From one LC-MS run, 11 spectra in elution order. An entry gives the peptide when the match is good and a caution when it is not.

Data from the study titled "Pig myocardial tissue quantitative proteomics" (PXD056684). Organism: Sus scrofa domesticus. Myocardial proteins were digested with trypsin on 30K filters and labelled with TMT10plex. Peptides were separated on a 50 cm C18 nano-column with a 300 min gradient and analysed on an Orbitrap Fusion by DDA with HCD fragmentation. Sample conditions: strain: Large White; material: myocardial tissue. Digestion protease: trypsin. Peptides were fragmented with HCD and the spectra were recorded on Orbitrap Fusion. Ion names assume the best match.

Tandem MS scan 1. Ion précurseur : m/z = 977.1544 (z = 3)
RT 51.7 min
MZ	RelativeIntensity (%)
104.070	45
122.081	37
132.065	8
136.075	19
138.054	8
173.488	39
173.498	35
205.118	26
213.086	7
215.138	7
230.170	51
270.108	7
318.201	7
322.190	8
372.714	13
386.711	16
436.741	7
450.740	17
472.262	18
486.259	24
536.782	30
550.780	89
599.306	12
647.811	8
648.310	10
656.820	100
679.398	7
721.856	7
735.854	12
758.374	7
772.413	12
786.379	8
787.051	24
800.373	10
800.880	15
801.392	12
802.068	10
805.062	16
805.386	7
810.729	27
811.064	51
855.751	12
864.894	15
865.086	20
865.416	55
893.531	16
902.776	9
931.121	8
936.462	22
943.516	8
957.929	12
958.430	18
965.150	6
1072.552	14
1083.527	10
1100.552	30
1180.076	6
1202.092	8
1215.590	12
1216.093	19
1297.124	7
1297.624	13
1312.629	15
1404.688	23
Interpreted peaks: 322.190 b3(2+), 772.413 b4, 386.711 b4(2+), 1312.629 b17(2+), 136.075 immonium Y, 230.170 cleaved tag
Assignment: [TMT6plex]-RQ[Deamidated]QEGFK[TMT6plex]PNYMENREQEMR
P(correct): 20%
Next best: [TMT6plex]-RQQ[Deamidated]EGFK[TMT6plex]PNYMENREQEMR (confidence 15%); other (confidence 65%)
The doubt is over which residue is modified.

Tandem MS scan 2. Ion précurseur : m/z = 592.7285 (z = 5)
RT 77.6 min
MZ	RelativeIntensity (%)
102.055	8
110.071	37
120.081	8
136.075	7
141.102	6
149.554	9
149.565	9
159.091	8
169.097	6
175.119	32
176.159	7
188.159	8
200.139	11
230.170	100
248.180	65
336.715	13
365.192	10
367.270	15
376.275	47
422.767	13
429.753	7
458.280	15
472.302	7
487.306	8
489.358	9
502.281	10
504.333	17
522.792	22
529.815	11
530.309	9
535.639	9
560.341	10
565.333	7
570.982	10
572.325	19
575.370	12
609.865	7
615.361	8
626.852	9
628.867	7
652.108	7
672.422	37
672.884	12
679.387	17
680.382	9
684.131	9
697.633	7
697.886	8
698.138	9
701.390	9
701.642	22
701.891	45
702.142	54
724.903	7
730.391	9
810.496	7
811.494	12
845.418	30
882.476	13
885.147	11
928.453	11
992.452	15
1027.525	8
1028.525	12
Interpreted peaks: 175.119 y1, 429.753 y5(2+), 522.792 y6(2+), 572.325 y7(2+), 628.867 y8(2+), 365.192 b3, 200.139 a2, 102.055 immonium E, 110.071 immonium H, 159.091 immonium W, 230.170 cleaved tag
Assignment: NLHHVDVDK[TMT6plex]TEVSLVWNK[TMT6plex]PDR
P(correct): 90%

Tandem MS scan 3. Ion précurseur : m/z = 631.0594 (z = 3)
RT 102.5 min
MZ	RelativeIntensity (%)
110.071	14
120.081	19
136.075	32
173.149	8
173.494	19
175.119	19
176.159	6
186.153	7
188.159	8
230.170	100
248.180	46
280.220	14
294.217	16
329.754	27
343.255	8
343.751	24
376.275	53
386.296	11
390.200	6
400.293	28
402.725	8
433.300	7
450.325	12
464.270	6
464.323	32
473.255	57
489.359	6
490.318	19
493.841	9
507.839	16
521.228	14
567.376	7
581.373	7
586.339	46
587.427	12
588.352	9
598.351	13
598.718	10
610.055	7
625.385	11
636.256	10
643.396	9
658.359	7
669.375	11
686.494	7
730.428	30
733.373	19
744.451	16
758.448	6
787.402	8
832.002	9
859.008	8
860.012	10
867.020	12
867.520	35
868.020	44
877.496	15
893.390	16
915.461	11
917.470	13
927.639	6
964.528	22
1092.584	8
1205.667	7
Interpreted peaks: 376.275 y1, 489.359 y2, 643.396 y4, 730.428 y5, 877.496 y6, 964.528 y7, 1092.584 y8, 1205.667 y9, 587.427 b1, 294.217 b1(2+), 686.494 b2, 343.751 b2(2+), 400.293 b3(2+), 927.639 b4, 464.323 b4(2+), 507.839 b5(2+), 581.373 b6(2+), 758.448 b10(2+), 625.385 prec-17(3+), 120.081 immonium F, 230.170 cleaved tag
Assignment: [TMT6plex]-K[TMT6plex]VLQSFSD[Dehydrated]GLK[TMT6plex]
P(correct): 85%
Next best: other (confidence 15%)

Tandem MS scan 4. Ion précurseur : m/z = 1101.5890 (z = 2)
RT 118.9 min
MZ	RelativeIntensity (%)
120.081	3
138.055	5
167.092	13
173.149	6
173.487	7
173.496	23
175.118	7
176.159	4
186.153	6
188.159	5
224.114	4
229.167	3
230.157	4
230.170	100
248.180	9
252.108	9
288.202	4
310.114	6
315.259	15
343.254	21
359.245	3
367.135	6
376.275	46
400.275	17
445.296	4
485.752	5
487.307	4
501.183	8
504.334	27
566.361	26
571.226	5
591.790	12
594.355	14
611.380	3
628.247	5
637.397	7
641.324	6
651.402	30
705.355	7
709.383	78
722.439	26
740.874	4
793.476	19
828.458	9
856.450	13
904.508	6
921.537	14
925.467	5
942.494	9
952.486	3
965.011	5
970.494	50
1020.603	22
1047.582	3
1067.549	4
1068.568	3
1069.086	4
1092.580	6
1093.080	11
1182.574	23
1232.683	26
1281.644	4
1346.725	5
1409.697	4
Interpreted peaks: 376.275 y1, 504.334 y2, 651.402 y3, 722.439 y4, 793.476 y5, 921.537 y6, 1020.603 y7, 1232.683 y9, 1346.725 y10, 343.254 b1, 400.275 b2, 594.355 b3, 709.383 b4, 856.450 b5, 970.494 b6, 1067.549 b7, 1182.574 b8, 591.790 b8(2+), 1281.644 b9, 641.324 b9(2+), 1409.697 b10, 705.355 b10(2+), 740.874 b11(2+), 359.245 y1-17, 487.307 y2-17, 904.508 y6-17, 952.486 b6-18, 315.259 a1, 566.361 a3, 828.458 a5, 942.494 a6, 1092.580 prec-18(2+), 1093.080 prec-17(2+), 224.114 internal-GH[Carbamidomethyl]-28, 252.108 internal-GH[Carbamidomethyl], 310.114 internal-H[Carbamidomethyl]D, 367.135 internal-GH[Carbamidomethyl]D, 571.226 internal-H[Carbamidomethyl]DFN, 120.081 immonium F, 230.170 cleaved tag
Assignment: [TMT6plex]-LGH[Carbamidomethyl]DFNPDVQAAFQK[TMT6plex]
P(correct): 75%
Next best: other (confidence 25%)

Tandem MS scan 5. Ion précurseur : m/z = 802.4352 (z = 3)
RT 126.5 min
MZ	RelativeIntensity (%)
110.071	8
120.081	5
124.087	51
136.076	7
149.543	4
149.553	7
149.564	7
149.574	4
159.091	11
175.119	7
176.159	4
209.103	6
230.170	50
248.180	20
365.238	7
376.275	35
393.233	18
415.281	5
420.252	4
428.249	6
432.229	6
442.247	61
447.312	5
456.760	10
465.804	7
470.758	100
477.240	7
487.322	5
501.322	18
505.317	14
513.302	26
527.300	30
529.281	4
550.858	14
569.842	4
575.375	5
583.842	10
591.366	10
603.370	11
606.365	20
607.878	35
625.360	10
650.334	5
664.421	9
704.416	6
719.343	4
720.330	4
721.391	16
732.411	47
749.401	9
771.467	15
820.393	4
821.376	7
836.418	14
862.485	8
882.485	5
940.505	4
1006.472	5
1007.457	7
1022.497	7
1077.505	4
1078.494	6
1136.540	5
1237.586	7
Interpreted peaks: 376.275 y1, 447.312 y2, 591.366 y4, 882.485 y6, 721.391 y11(2+), 650.334 b3, 749.401 b4, 862.485 b5, 120.081 immonium F, 136.076 immonium Y, 230.170 cleaved tag
Assignment: [TMT6plex]-QEYVLTQQGFVYQGSAK[TMT6plex] via the M+1 peak
P(correct): 65%
Next best: other (confidence 35%)

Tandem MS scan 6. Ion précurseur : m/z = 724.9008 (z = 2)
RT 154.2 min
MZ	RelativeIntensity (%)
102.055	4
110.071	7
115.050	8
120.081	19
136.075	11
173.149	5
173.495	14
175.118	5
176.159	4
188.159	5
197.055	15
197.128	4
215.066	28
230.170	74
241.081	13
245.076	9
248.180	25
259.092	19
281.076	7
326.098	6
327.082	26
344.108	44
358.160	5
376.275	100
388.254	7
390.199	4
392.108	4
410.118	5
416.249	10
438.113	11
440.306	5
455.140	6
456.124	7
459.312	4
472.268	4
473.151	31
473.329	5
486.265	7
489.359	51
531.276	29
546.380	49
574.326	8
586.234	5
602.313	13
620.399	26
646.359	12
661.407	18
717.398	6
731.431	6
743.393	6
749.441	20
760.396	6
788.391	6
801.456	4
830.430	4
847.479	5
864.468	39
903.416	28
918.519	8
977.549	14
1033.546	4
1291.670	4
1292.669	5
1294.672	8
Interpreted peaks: 376.275 y1, 489.359 y2, 546.380 y3, 661.407 y4, 847.479 y5, 918.519 y6, 1033.546 y7, 416.249 b1, 531.276 b2, 602.313 b3, 788.391 b4, 903.416 b5, 388.254 a1, 760.396 a4, 230.170 cleaved tag
Assignment: [TMT6plex]-WDAWN[Deamidated]GLK[TMT6plex]
P(correct): 99%

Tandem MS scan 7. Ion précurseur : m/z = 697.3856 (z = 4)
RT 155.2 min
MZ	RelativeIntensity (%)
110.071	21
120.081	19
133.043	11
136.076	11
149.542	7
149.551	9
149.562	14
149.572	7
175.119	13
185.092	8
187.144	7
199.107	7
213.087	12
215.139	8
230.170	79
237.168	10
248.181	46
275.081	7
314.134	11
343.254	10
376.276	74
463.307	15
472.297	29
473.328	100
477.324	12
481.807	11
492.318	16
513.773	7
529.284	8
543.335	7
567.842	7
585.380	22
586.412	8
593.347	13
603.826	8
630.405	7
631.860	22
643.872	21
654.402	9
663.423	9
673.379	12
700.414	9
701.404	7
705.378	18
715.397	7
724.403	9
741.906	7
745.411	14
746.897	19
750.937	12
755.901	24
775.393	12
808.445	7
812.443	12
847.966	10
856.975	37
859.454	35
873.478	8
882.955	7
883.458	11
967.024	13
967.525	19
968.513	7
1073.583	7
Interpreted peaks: 376.276 y1, 492.318 y4(2+), 593.347 y6(2+), 643.872 y7(2+), 700.414 y8(2+), 750.937 y9(2+), 808.445 y10(2+), 856.975 y11(2+), 343.254 b1, 472.297 b2, 585.380 b3, 745.411 b4, 859.454 b5, 1073.583 b7, 847.966 y11-18(2+), 314.134 internal-TPD, 133.043 immonium C(cam), 136.076 immonium Y, 230.170 cleaved tag
Assignment: [TMT6plex]-LEIC[Carbamidomethyl]NLTPDTLTSDSYK[TMT6plex]K[TMT6plex] via the M+1 peak
P(correct): 99%

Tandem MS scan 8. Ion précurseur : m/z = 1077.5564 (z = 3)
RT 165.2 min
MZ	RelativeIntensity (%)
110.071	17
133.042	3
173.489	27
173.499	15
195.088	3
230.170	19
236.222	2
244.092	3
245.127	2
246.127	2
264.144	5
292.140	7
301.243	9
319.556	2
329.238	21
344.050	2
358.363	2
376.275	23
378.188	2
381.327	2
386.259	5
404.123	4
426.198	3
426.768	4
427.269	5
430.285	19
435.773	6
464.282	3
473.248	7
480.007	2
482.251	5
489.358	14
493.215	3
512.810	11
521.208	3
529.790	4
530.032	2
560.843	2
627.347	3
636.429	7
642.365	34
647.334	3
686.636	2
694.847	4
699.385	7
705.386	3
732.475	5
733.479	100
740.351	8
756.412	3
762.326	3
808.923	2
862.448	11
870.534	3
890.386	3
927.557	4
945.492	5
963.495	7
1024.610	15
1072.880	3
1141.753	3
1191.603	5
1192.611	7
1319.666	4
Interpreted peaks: 376.275 y1, 489.358 y2, 636.429 y3, 733.479 y4, 870.534 y5, 435.773 y5(2+), 927.557 y6, 464.282 y6(2+), 1024.610 y7, 512.810 y7(2+), 627.347 y9(2+), 705.386 y11(2+), 329.238 b1, 430.285 b2, 642.365 b4, 699.385 b5, 862.448 b6, 963.495 b7, 1191.603 b9, 1319.666 b10, 945.492 b7-18, 301.243 a1, 195.088 internal-GH, 244.092 internal-DQ, 245.127 internal-PF, 292.140 internal-PGH, 404.123 internal-DQC[Carbamidomethyl], 426.198 internal-VDNP, 110.071 immonium H, 133.042 immonium C(cam), 230.170 cleaved tag, 1192.611 b9+i
Assignment: [TMT6plex]-VTPN[Deamidated]GYTLDQC[Carbamidomethyl]IQTGVDNPGHPFIK[TMT6plex]
P(correct): 98%

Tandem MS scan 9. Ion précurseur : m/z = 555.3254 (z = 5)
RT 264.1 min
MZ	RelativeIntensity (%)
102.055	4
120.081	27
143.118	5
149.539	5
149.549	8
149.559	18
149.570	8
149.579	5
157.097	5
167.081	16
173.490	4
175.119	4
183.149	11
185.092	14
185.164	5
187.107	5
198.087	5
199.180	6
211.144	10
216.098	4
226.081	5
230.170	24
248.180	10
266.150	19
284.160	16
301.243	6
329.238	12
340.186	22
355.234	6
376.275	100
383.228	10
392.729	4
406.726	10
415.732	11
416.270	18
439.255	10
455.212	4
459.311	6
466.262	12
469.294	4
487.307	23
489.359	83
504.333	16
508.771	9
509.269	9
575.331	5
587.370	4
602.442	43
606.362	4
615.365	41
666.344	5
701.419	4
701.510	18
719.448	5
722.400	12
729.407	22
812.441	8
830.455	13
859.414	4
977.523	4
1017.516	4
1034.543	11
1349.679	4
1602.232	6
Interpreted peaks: 376.275 y1, 489.359 y2, 602.442 y3, 701.510 y4, 329.238 b1, 416.270 b2, 487.307 b3, 615.365 b4, 729.407 b5, 830.455 b6, 977.523 b7, 1034.543 b8, 1349.679 b11, 469.294 b3-18, 812.441 b6-18, 1017.516 b8-17, 301.243 a1, 459.311 a3, 587.370 a4, 157.097 internal-PS-28, 167.081 internal-PS-18, 183.149 internal-PL-28, 185.092 internal-PS, 187.107 internal-SV, 198.087 internal-NT-18, 211.144 internal-PL, 216.098 internal-NT, 266.150 internal-VPS-18, 284.160 internal-VPS, 340.186 internal-PLE, 383.228 internal-VPSV, 439.255 internal-PLEV, 455.212 internal-DPLE, 102.055 immonium E, 120.081 immonium F, 230.170 cleaved tag
Assignment: [TMT6plex]-VSAQNTFGISDPLEVPSVVIIK[TMT6plex] via the M+1 peak
P(correct): 99%

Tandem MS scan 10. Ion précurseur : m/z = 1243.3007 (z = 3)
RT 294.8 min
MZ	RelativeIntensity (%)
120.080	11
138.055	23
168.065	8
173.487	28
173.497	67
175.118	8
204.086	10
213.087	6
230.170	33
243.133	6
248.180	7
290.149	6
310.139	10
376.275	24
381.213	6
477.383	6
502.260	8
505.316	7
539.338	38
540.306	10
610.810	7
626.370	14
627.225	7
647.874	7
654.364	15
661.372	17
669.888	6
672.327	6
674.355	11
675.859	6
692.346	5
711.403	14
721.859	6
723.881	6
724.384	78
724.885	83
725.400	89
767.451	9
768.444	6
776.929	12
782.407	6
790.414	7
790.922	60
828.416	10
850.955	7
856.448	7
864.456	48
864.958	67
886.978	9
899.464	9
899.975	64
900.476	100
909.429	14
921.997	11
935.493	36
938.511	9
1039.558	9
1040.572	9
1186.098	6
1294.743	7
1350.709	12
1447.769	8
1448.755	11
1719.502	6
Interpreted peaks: 175.118 y1, 502.260 y4, 674.355 b4, 899.464 b6, 856.448 y8-18, 230.170 cleaved tag
Assignment: [TMT6plex]-EVTDPQVEDTLQALIPLGN[Deamidated]GSGM[Oxidation]IQTSIAPTER via the M+1 peak
P(correct): 50%
Next best: other (confidence 50%)

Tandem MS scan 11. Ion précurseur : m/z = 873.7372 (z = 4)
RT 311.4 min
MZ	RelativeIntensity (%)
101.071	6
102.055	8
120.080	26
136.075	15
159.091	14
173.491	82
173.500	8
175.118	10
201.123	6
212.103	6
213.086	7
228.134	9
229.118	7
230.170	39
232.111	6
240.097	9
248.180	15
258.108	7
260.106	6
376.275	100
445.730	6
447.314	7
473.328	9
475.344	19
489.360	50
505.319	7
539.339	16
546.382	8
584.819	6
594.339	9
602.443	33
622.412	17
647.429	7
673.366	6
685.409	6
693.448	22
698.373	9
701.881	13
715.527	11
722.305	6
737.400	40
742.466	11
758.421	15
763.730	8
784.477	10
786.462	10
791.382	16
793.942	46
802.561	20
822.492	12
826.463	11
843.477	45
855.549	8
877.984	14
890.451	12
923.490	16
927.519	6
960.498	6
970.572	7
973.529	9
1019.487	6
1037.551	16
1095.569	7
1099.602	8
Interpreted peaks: 376.275 y1, 489.360 y2, 602.443 y3, 715.527 y4, 802.561 y5, 594.339 b6(2+), 701.881 b8(2+), 737.400 b9(2+), 793.942 b10(2+), 843.477 b11(2+), 923.490 b12(2+), 1037.551 b14(2+), 101.071 immonium Q, 102.055 immonium E, 230.170 cleaved tag
Assignment: [TMT6plex]-DDK[TMT6plex]ELQTNALVC[Carbamidomethyl]VENTTDLASILIK[TMT6plex] via the M+1 peak
P(correct): 98%